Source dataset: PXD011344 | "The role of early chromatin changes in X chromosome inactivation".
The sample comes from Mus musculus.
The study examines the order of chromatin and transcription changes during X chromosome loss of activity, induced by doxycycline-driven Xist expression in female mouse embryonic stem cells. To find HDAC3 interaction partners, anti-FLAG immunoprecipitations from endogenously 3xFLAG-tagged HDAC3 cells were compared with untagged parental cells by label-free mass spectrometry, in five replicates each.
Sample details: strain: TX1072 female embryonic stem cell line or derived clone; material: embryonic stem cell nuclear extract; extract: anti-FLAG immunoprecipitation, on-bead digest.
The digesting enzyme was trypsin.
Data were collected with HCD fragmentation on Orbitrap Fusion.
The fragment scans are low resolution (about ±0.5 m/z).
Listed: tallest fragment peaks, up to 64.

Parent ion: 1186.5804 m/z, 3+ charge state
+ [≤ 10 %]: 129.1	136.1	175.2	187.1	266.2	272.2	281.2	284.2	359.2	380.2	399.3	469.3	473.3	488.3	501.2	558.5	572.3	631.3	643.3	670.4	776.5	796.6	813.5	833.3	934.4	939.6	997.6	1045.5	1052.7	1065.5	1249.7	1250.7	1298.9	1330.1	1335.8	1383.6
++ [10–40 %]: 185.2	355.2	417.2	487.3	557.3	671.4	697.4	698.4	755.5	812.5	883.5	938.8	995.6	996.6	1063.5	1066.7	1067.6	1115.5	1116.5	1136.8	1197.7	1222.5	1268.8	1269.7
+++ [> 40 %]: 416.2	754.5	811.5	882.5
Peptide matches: {"LASMLDSDTEGEGDIGSTINPSVAMAIAGGPLAPGSR": 0.99}
Mods: none | Chemical formula: C148H245N41O56S2 | Precursor mass error: +4.7 ppm | Explained intensity: 72% | Bonds covered: 19 of 36 | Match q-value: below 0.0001 | Protein match: Dedicator of cytokinesis protein 6 (Dock6, Q8VDR9) | Organism: Mus musculus | Observed mass: 3556.719 Da | Order taken from the database: L1-A2, M4-D6, S7-T9, G11-E12, G13-N20, S22-V23, P31-L32, P34-S36
Fragment ions:
175.2 → y1
185.2 → b2
272.2 → b3
399.3 → y4-NH3
416.2 → y4
417.2 → y4 isotope
469.3 → y5-H2O
487.3 → y5
631.3 → b6
697.4 → y7
698.4 → y7 isotope
754.5 → y8
755.5 → y8 isotope
776.5 → y17 2+
811.5 → y9
812.5 → y9 isotope
882.5 → y10
883.5 → y10 isotope
934.4 → b9
995.6 → y11
996.6 → y11 isotope
1045.5 → b10-H2O
1052.7 → b21 2+
1063.5 → b10
1066.7 → y12
1067.6 → y12 isotope
1136.8 → b23-H2O 2+
1197.7 → y13
1249.7 → b12
1268.8 → y14
1269.7 → y14 isotope